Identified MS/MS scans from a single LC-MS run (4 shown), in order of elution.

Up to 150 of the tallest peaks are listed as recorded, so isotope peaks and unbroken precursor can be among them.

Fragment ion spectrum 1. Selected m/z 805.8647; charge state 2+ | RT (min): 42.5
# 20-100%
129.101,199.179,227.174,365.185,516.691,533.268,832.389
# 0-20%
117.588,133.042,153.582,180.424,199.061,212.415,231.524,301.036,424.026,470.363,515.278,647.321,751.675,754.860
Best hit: IINDC(cam)YNANPASMK
Conf.: strong
Runners-up: -
Elemental formula: C67H107N19O23S2; Monoisotopic mass: 1609.7229 Da; Share of listed intensity explained: 60%; Species: Nitrospira moscoviensis; Residues the ladder does not order: N3-Y6, N7-A8, P10-A11, S12-K14
Marked peaks: [(199.18, "a2"), (533.27, "y5"), (365.19, "y3"), (227.17, "b2"), (832.39, "y8"), (129.10, "y1-H2O"), (133.04, "Imm-C(cam)"), (647.32, "y6")]

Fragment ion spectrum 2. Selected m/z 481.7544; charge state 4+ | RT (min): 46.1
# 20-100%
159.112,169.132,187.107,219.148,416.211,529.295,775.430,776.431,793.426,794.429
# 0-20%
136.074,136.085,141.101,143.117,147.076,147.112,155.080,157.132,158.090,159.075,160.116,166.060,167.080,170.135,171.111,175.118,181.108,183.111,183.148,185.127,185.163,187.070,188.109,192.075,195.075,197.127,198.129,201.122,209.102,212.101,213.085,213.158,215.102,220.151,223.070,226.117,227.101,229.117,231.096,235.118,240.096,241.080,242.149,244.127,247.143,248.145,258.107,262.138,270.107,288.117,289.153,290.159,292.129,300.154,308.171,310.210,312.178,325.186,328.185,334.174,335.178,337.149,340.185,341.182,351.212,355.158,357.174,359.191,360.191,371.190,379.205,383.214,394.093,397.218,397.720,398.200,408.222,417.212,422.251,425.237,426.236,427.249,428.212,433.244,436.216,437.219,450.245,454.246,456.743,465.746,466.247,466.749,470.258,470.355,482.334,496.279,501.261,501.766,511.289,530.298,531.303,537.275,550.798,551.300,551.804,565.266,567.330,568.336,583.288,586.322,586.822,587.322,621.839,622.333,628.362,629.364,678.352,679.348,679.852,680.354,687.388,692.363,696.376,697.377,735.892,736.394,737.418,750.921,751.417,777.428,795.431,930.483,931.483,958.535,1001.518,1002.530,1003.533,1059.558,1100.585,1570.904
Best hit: EQPVLDAAVAHPELAAHR
Conf.: very strong
Runners-up: -
Elemental formula: C84H134N26O26; Monoisotopic mass: 1922.9963 Da; Share of listed intensity explained: 41%; Species: Nitrospira moscoviensis; Residues the ladder does not order: E1-Q2, V4-D6
Marked peaks: [(793.43, "y7"), (775.43, "y7-H2O"), (776.43, "y7-H2O isotope"), (794.43, "y7 isotope"), (258.11, "b2"), (175.12, "y1"), (425.24, "int PVLD"), (240.10, "b2-H2O"), (567.33, "y5"), (930.48, "y8"), (465.75, "y8++"), (397.22, "y7++"), (586.32, "y11++"), (777.43, "y7-H2O 2nd isotope"), (795.43, "y7 2nd isotope"), (679.35, "b13++"), (550.80, "y10++"), (456.74, "y8-H2O++"), (1001.52, "y9"), (308.17, "int VAH"), (454.25, "y4"), (466.25, "y8++ isotope"), (696.38, "y6"), (242.15, "int AAV"), (735.89, "b14++"), (736.39, "b14++ isotope"), (679.85, "b13++ isotope"), (931.48, "y8 isotope"), (551.30, "y10++ isotope"), (357.17, "int DAAV"), (1002.53, "y9 isotope"), (337.15, "b3-H2O"), (426.24, "int PVLD isotope"), (310.21, "int PVL"), (383.21, "y3"), (586.82, "y11++ isotope"), (300.15, "int LDA"), (241.08, "b2-NH3"), (501.26, "y9++"), (371.19, "int LDAA"), (678.35, "y6-H2O"), (379.21, "int AVAH"), (568.34, "y5 isotope"), (436.22, "b4-H2O"), (340.19, "y6-NH3++"), (621.84, "y12++"), (680.35, "b13++ 2nd isotope"), (501.77, "y9++ isotope"), (697.38, "y6 isotope"), (312.18, "y2"), (328.19, "int VLD"), (551.80, "y10++ 2nd isotope"), (355.16, "b3"), (466.75, "y8++ 2nd isotope"), (1100.59, "y10"), (587.32, "y11++ 2nd isotope"), (397.72, "y7++ isotope"), (325.19, "int QPV"), (1003.53, "y9 2nd isotope"), (158.09, "y1-NH3")]
Probable second peptide in the scan: SVFVIGPDK, charge 2, m/z 481.27; its peaks: y1 147.11, b2 187.11, y2 262.14, b3 334.17, y3 359.19, y4 416.21, b4 433.24, y5 529.30, y6 628.36

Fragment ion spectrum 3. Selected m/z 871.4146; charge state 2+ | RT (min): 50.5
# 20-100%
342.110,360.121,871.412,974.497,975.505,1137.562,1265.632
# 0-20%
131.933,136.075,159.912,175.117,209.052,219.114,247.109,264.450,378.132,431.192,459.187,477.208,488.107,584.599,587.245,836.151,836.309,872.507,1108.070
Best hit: ETM(ox)VQYPSGQVMTVR
Conf.: strong
Runners-up: -
Elemental formula: C73H120N20O25S2; Monoisotopic mass: 1740.8175 Da; Share of listed intensity explained: 74%; Species: Nitrospira moscoviensis; Residues the ladder does not order: E1-M3, P7-V14
Marked peaks: [(974.50, "y9"), (360.12, "b3-H2O"), (1137.56, "y10"), (975.51, "y9 isotope"), (871.41, "precursor++"), (1265.63, "y11"), (175.12, "y1"), (378.13, "b3"), (459.19, "b4-H2O"), (219.11, "int M(ox)V-CO"), (247.11, "int M(ox)V"), (136.08, "Imm-Y"), (477.21, "b4"), (587.25, "b5-H2O")]

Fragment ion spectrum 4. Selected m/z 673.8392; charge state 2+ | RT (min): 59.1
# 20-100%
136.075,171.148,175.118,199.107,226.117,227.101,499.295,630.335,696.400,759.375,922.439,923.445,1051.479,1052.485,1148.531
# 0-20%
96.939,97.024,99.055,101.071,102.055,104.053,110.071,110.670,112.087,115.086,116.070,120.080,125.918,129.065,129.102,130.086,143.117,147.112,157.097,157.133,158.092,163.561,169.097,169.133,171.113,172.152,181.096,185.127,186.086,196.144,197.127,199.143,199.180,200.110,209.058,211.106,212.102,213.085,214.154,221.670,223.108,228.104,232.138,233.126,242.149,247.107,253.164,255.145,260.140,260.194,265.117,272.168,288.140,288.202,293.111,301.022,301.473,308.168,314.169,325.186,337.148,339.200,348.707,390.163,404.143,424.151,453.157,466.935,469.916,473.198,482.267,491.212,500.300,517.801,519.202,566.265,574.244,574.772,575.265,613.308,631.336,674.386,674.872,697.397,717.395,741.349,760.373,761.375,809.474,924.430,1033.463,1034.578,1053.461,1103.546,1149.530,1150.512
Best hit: VVPEYEMPNLR
Conf.: very strong
Runners-up: -
Elemental formula: C60H95N15O18S; Monoisotopic mass: 1345.6700 Da; Share of listed intensity explained: 69%; Species: Nitrospira moscoviensis; Residues the ladder does not order: P8-N9
Marked peaks: [(227.10, "int PE"), (922.44, "y7"), (199.11, "int PE-CO"), (499.30, "y4"), (630.34, "y5"), (171.15, "a2"), (923.45, "y7 isotope"), (1051.48, "y8"), (759.38, "y6"), (1148.53, "y9"), (136.08, "Imm-Y"), (175.12, "y1"), (1052.49, "y8 isotope"), (390.16, "int PEY"), (1149.53, "y9 isotope"), (574.77, "y9++"), (500.30, "y4 isotope"), (519.20, "int PEYE"), (102.06, "Imm-E"), (760.37, "y6 isotope"), (482.27, "y4-NH3"), (199.14, "b2"), (631.34, "y5 isotope"), (293.11, "int EY"), (228.10, "int PE isotope"), (197.13, "int VP"), (1033.46, "y8-H2O"), (200.11, "int PE-CO isotope"), (212.10, "int PN"), (104.05, "Imm-M"), (265.12, "int EY-CO"), (172.15, "a2 isotope"), (112.09, "Imm-R-NH3"), (761.38, "y6 2nd isotope"), (424.15, "int YEM"), (325.19, "int PNL"), (169.13, "int VP-CO"), (288.20, "y2"), (613.31, "y5-NH3"), (158.09, "y1-NH3")]

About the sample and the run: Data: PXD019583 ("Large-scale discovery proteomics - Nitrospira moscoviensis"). Sample species: Nitrospira moscoviensis. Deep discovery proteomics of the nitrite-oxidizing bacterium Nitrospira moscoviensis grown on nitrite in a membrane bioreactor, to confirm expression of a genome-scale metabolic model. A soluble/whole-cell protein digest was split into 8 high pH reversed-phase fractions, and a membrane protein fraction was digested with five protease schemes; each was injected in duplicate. Conditions of this sample: run type: fraction series; strain: M-1; genome: NZ_CP011801.1; material: cells; medium: NOB mineral salts medium with nitrite; setting: membrane bioreactor, steady state; extract: soluble protein fraction, high pH reversed-phase fractionated; fraction: high pH fraction 4. Digestion was done with trypsin. For these measurements the instrument was Q Exactive.